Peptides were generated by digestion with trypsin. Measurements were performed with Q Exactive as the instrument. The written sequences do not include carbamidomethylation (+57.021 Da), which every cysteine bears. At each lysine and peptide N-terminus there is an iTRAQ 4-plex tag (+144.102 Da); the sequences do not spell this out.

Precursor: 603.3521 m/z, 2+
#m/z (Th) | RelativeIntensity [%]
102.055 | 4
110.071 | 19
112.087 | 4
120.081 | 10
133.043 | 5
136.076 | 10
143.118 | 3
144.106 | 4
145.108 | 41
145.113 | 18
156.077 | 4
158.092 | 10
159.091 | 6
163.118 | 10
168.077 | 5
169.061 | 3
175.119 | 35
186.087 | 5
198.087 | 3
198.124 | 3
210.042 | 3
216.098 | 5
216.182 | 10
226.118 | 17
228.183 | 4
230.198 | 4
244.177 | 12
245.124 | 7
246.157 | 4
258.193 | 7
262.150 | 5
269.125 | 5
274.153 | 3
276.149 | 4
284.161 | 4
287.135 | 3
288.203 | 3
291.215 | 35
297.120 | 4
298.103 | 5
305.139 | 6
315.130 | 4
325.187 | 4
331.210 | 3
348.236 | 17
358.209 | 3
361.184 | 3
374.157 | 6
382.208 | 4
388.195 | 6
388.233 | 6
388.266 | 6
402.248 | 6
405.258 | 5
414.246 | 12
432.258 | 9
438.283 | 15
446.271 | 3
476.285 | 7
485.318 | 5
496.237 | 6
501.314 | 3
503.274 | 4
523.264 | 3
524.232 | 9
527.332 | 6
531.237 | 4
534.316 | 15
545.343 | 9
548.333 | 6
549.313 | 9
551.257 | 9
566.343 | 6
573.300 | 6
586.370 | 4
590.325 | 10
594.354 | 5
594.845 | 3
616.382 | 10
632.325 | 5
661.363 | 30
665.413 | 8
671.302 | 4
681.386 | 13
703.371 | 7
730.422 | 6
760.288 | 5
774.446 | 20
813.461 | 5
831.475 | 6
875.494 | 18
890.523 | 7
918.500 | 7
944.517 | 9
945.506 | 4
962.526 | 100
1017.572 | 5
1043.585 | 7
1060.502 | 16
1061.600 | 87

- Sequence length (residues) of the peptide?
  It contains 10 residues.

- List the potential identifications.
  * VSTLANTLSR 99%

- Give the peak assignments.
  imm(R-NH3) = 112.087 | tag ion = 145.108 | y1-NH3+ = 158.092 | y1+ = 175.119 | a1+ = 216.182 | b1+ = 244.177 | y2-NH3+ = 245.124 | y2+ = 262.150 | internal ANT-H2O = 269.125 | internal ANT = 287.135 | b2+ = 331.210 | y3-NH3+ = 358.209 | b3-H2O+ = 414.246 | b3+ = 432.258 | y4+ = 476.285 | b4-H2O+ = 527.332 | b4+ = 545.343 | y5-NH3+ = 573.300 | y5+ = 590.325 | precursor-NH3++ = 594.845 | b5+ = 616.382 | y6+ = 661.363 | b6+ = 730.422 | y7+ = 774.446 | b7-H2O+ = 813.461 | b7+ = 831.475 | y8+ = 875.494 | y9-H2O+ = 944.517 | y9-NH3+ = 945.506 | y9+ = 962.526

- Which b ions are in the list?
  b1, b2, b3, b4, b5, b6 and b7.

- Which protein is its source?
  Perilipin-1 (Plin1, Q8CGN5), residues 221 to 230.

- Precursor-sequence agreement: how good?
  The error is -0.1 ppm relative to the theoretical m/z of 603.3521.